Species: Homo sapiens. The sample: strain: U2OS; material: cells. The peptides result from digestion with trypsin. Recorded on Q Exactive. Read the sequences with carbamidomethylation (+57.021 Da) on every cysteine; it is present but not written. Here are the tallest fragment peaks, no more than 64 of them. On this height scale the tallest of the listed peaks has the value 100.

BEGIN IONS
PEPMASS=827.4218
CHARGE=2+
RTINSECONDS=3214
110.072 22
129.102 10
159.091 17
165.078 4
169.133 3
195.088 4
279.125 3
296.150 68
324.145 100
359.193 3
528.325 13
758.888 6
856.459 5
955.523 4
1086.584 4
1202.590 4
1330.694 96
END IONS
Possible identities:
* HWPFMVVNDAGRPK, 90%
PTMs: none
Theoretical neutral mass: 1652.8246 Da
Mass error: +2.7 ppm
Matched intensity: 94%
Bonds covered: 6 of 13
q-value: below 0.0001
From protein: Heat shock cognate 71 kDa protein (HSPA8, P11142)
Taxon: Homo sapiens
Measured neutral mass: 1652.829 Da
Residues the ladder does not order: P3-F4, V7-D9, A10-K14
Annotated peaks:
mz,ion
324.145,b2
1330.694,y12
296.150,a2
110.072,H immonium
159.091,W immonium
528.325,y5
129.102,y1-H2O
758.888,y13 2+
856.459,y8
1086.584,y10
955.523,y9